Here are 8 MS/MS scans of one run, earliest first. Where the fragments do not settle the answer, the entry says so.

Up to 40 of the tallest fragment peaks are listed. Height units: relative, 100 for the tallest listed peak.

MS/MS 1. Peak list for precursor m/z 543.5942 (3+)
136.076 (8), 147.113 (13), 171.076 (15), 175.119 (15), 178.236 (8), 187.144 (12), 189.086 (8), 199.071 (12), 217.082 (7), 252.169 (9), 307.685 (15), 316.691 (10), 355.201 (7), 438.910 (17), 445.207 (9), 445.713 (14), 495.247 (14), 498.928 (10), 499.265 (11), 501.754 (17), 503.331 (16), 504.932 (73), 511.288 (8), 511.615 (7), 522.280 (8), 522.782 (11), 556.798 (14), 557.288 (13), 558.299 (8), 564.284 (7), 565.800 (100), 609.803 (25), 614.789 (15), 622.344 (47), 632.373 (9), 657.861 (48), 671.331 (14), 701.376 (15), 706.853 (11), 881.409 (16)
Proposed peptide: ESALSRAS[Phospho]DESLRK (prob. 80%) or ESALS[Phospho]RASDESLRK (prob. 15%)
Positional isomers that this scan does not fully resolve.
Labelled peaks under the best match:
- 147.113: y1
- 189.086: a2
- 199.071: b2-H2O
- 217.082: b2
- 252.169: y4^2
- 307.685: y5-H2O^2
- 316.691: y5^2
- 503.331: y4
- 522.280: y9-H3PO4^2
- 565.800: y10-H3PO4^2
- 614.789: y10^2
- 622.344: y11-H3PO4^2
- 632.373: y5
- 657.861: y12-H3PO4^2
- 671.331: y11^2
- 701.376: y13-H3PO4^2
- 706.853: y12^2

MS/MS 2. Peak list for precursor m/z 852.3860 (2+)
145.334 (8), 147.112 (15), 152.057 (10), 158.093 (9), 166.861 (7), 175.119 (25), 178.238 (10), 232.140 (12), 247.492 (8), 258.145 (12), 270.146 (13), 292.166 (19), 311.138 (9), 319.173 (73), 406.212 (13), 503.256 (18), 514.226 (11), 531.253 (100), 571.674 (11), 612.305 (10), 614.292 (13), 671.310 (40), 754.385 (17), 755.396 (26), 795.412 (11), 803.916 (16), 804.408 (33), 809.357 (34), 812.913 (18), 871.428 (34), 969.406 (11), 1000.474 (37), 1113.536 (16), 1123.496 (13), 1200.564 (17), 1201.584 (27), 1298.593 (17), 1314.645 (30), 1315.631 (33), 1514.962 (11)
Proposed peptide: YKNSLETVGT[Phospho]PDSGR (prob. 99%)
Modified residues: phosphorylation on T10
Theoretical neutral mass: 1702.7563 Da
Precursor mass error: +0.6 ppm
Bond coverage: 7 of 14
Order taken from the database: Y1-K2, S4-E6, T7-T10, P11-D12
Labelled peaks:
- 158.093: y1-NH3
- 175.119: y1
- 232.140: y2
- 258.145: int(TVG)
- 292.166: b2
- 319.173: y3
- 406.212: b3
- 514.226: y5-NH3
- 531.253: y5
- 614.292: y6-H3PO4
- 671.310: y7-H3PO4
- 871.428: y9-H3PO4
- 969.406: y9
- 1000.474: y10-H3PO4

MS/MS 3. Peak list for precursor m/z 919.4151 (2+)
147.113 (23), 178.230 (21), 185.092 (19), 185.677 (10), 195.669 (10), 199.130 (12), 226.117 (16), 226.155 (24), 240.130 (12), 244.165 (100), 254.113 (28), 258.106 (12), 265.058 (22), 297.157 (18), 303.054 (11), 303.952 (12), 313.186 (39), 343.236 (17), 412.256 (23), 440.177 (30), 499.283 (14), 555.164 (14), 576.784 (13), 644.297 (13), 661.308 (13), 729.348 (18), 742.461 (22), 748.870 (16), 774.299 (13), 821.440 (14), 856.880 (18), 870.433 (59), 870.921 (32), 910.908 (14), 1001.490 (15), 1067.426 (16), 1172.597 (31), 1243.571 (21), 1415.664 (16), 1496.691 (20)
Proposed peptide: S[Phospho]PSADQSLDDSPSKVPK (prob. 45%) or SPS[Phospho]ADQSLDDSPSKVPK (prob. 25%) or SPSADQSLDDS[Phospho]PSKVPK (prob. 10%)
Positional isomers that this scan does not fully resolve.
Labelled peaks under the best match:
- 147.113: y1
- 185.092: int(PS)
- 226.155: y2-H2O
- 244.165: y2
- 254.113: b3-H3PO4
- 265.058: b2
- 313.186: int(PSK)
- 343.236: y3
- 412.256: int(PSKV)
- 440.177: b5-H3PO4
- 910.908: prec-NH3^2
- 1496.691: b15-H3PO4

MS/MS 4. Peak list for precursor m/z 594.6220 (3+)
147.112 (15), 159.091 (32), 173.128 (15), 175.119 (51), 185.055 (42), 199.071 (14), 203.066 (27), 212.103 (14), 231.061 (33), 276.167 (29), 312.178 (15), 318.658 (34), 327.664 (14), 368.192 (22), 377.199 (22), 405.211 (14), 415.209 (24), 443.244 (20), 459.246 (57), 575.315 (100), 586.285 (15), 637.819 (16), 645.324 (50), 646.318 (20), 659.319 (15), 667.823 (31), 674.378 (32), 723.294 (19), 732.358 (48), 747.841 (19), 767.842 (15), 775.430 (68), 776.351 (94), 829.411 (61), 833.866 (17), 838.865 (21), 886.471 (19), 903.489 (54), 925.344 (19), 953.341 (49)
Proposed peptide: QSVGSGS[Phospho]PVQTVGLETR (prob. 65%) or QSVGS[Phospho]GSPVQTVGLETR (prob. 20%) or QS[Phospho]VGSGSPVQTVGLETR (prob. 5%)
Positional isomers that this scan does not fully resolve.
Labelled peaks under the best match:
- 175.119: y1
- 199.071: b2-NH3
- 276.167: y2
- 405.211: y3
- 443.244: y8-H2O^2
- 575.315: y5
- 674.378: y6
- 775.430: y7
- 886.471: y8-NH3
- 903.489: y8
Likely also present: DDGC[Carbamidomethyl]YRGEPSWFHR/3 at m/z 594.59, with b2 231.061, y2 312.178, y3 459.246, y4 645.324, y5 732.358, y6 829.411, b8 953.341

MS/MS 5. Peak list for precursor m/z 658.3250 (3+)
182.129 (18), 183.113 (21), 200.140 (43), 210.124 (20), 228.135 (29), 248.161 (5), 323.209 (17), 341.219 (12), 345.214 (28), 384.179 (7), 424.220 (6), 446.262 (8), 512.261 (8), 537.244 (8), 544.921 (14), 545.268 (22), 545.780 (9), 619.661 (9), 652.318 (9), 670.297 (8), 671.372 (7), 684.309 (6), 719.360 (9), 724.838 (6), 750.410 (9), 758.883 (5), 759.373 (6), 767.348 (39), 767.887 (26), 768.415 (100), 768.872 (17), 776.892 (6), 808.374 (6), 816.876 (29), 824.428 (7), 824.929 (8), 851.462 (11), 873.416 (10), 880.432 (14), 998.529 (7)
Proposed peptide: QVLPSGASHFT[Phospho]PPQTPTK (prob. 95%) or QVLPSGAS[Phospho]HFTPPQTPTK (prob. 5%)
Positional isomers that this scan does not fully resolve.
Modified residues: phosphorylation on T11
Theoretical neutral mass: 1971.9455 Da
Precursor mass error: +3.9 ppm
Bond coverage: 7 of 17
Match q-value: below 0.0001
Order taken from the database: Q1-V2, P4-S5, G6-P12, P13-Q14, T17-K18
Labelled peaks under the best match:
- 200.140: a2
- 210.124: b2-H2O
- 228.135: b2
- 248.161: y2
- 323.209: b3-H2O
- 341.219: b3
- 345.214: y3
- 424.220: int(PPQT)
- 446.262: y4
- 537.244: int(PSGASH)
- 544.921: y15^3
- 652.318: prec-H2O^3
- 671.372: y6
- 719.360: y14-H3PO4^2
- 724.838: y13^2
- 750.410: y7-H2O
- 767.887: y15-H3PO4^2
- 816.876: y15^2
- 824.428: y16-H3PO4^2
- 824.929: y16-H3PO4^2 M+1
- 851.462: y8-H3PO4
- 873.416: y16^2
- 998.529: y9-H3PO4

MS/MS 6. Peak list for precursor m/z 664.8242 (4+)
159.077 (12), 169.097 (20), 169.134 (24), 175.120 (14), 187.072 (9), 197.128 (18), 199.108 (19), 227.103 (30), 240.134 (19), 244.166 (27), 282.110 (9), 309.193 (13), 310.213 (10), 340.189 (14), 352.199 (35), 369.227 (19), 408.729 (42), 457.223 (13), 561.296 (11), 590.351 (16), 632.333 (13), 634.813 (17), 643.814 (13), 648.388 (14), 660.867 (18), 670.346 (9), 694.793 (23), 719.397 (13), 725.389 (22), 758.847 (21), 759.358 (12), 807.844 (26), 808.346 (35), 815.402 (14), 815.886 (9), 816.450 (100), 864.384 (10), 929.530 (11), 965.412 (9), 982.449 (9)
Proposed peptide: TPQPC[Carbamidomethyl]SRPAS[Phospho]PEPELLPELDSKK (prob. 75%) or TPQPC[Carbamidomethyl]S[Phospho]RPASPEPELLPELDSKK (prob. 10%)
Positional isomers that this scan does not fully resolve.
Labelled peaks under the best match:
- 199.108: b2
- 340.189: int(PEL)
- 408.729: y7^2
- 590.351: y5
- 670.346: int(PELDSK)
- 694.793: b12^2
- 719.397: y6
- 758.847: b14-H3PO4^2
- 807.844: b14^2
- 808.346: b14^2 M+1
- 815.402: b15-H3PO4^2
- 816.450: y7
- 864.384: b15^2
- 929.530: y8

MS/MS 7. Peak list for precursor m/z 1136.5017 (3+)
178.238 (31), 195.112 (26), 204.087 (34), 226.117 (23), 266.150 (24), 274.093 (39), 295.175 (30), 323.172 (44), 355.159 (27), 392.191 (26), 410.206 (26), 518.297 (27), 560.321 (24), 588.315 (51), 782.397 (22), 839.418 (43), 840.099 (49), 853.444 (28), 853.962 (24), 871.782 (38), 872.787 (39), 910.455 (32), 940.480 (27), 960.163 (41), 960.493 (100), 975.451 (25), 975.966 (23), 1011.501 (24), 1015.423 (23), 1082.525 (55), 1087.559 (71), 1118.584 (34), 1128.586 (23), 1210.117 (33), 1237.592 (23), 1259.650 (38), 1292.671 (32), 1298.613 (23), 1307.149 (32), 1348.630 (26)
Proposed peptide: LDGSMETTS[Phospho]EIVDSASHDC[Carbamidomethyl]PLATQTYGTAAAK (prob. 15%) or LDGSMETTSEIVDSAS[Phospho]HDC[Carbamidomethyl]PLATQTYGTAAAK (prob. 10%) or LDGSMETTSEIVDS[Phospho]ASHDC[Carbamidomethyl]PLATQTYGTAAAK (prob. 10%) or LDGSMET[Phospho]TSEIVDSASHDC[Carbamidomethyl]PLATQTYGTAAAK (prob. 10%)
Positional isomers that this scan does not fully resolve.
Labelled peaks under the best match:
- 355.159: b4-H2O
- 782.397: y8
- 910.455: y9
- 975.451: y19^2
- 1011.501: y10
- 1292.671: y13

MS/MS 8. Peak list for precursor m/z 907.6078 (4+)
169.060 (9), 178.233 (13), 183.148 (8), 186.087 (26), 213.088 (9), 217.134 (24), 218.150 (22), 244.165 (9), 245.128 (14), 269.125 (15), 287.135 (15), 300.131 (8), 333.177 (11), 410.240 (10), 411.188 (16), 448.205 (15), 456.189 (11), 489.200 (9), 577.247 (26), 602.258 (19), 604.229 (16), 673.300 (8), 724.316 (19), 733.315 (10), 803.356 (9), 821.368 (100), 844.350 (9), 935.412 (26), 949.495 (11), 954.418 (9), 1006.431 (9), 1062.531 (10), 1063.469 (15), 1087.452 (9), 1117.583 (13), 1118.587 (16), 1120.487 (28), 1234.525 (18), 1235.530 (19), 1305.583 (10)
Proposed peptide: GQTYATEWSDDES[Phospho]GNPFGGNEANGGANPFEDDAK (prob. 30%) or GQTYATEWS[Phospho]DDESGNPFGGNEANGGANPFEDDAK (prob. 30%) or GQTYAT[Phospho]EWSDDESGNPFGGNEANGGANPFEDDAK (prob. 25%)
Positional isomers that this scan does not fully resolve.
Labelled peaks under the best match:
- 169.060: b2-NH3
- 186.087: b2
- 217.134: int(PF-CO)
- 218.150: y2
- 245.128: int(PF)
- 269.125: b3-H2O
- 287.135: b3
- 300.131: int(ANGG)
- 333.177: y3
- 411.188: y7^2
- 448.205: y4
- 489.200: int(PFED)
- 577.247: y5
- 602.258: int(PFGGNE)
- 604.229: int(PFEDD)
- 724.316: y6
- 733.315: b7-H2O
- 821.368: y7
- 935.412: y8
- 1063.469: y10
- 1120.487: y11
- 1234.525: y12
- 1235.530: y12 M+1

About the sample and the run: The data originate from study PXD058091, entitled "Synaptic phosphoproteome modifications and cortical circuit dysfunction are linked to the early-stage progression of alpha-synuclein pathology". Sample from Mus musculus. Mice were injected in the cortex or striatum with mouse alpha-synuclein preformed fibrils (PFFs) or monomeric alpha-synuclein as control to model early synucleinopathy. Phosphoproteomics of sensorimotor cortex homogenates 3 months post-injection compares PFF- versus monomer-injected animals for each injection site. Digested with trypsin. Fragmentation by HCD; spectra measured on Orbitrap Fusion Lumos.